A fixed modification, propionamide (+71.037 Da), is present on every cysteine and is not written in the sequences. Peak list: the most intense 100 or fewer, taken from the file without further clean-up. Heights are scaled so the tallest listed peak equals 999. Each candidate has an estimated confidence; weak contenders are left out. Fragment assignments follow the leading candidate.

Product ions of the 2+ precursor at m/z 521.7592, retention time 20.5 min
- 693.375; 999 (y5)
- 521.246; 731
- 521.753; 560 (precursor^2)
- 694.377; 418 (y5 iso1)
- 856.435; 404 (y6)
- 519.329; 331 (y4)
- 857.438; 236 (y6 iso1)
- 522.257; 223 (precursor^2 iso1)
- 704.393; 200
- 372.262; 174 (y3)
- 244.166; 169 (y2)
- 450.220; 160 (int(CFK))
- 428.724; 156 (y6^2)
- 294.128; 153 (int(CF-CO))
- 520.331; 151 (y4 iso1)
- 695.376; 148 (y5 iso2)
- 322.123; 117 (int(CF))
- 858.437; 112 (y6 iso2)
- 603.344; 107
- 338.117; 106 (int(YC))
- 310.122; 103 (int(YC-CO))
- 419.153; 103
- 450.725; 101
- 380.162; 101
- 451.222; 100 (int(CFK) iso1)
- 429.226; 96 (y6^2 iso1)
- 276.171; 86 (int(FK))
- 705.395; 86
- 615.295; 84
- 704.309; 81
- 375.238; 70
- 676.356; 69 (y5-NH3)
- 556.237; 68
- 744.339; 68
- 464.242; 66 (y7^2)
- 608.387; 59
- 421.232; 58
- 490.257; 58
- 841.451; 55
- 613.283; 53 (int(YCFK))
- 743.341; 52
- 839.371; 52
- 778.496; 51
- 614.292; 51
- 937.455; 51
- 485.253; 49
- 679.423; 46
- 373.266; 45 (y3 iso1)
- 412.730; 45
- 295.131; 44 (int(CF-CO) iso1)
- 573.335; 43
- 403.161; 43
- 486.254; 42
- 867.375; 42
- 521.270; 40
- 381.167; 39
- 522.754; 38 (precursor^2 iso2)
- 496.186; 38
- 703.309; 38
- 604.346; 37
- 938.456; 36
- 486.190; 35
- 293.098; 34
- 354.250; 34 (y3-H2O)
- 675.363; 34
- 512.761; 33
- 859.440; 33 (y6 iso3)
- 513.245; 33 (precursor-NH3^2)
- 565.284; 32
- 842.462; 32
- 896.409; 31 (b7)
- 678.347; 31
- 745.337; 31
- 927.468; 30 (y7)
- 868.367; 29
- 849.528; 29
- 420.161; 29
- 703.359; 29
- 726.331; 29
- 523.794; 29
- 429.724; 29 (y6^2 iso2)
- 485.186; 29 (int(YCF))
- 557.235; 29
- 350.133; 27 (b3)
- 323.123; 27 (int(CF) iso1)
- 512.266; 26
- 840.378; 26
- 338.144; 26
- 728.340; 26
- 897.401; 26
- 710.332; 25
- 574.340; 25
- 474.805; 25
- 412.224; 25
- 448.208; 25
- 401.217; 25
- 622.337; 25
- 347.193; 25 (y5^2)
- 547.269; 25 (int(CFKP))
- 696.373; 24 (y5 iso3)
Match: DAYCFKPK 99%
Modifications: only the fixed ones; Calculated mass: 1041.4954 Da; Precursor mass error: +8.1 ppm; Bonds covered: 7 of 7; Species: Homo sapiens; Cleavage: one end was not made by the enzyme

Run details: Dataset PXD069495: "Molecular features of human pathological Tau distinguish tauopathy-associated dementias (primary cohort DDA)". The analysed material came from Homo sapiens. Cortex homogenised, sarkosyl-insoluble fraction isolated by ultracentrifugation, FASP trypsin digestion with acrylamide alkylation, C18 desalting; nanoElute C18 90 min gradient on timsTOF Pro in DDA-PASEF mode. Sample details: material: cerebral cortex; clinical group: chronic traumatic encephalopathy; extract: sarkosyl-insoluble fraction. Digestion was done with trypsin. MS used: timsTOF Pro.